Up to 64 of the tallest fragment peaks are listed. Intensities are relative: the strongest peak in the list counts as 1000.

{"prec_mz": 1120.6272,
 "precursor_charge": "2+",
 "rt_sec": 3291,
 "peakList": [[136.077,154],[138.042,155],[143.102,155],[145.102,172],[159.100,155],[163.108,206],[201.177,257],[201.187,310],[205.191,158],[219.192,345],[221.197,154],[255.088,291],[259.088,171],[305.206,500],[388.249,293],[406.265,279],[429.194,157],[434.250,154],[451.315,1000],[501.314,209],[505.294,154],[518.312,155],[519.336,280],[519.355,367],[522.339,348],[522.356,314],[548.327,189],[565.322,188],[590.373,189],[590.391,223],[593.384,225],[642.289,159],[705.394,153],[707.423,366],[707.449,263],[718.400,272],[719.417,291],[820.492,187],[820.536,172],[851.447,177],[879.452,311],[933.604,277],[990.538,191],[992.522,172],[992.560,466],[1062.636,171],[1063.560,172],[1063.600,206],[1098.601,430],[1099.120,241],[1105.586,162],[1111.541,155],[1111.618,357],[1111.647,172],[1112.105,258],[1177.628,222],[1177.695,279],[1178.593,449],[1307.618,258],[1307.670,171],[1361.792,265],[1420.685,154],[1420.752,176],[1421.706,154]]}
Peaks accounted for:
mz,ion
451.315,y1
522.356,y2
593.384,y3
707.423,y4
820.536,y5
933.604,y6
1062.636,y7
1177.695,y8
1361.792,y10
406.265,b1
519.336,b2
590.373,b3
719.417,b4
879.452,b5
992.522,b6
1063.560,b7
1178.593,b8
1307.670,b9
1420.752,b10
1111.618,parent-H2O²⁺
1112.105,parent-NH3²⁺
429.194,int LADE
Putative IDs:
1. (+304.21)-TIAEC(+57.02)LADELINAAK(+304.21) [very high, 99%]
Precursor error: +2.5 ppm; Matched intensity: 40%; Bond coverage: 14 of 14; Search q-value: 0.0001; Residues whose order the peaks leave open: none

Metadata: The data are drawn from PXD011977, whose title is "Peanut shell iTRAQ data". The analysed material came from Arachis hypogaea. The sample was digested using trypsin. Spectrometer: TripleTOF 5600.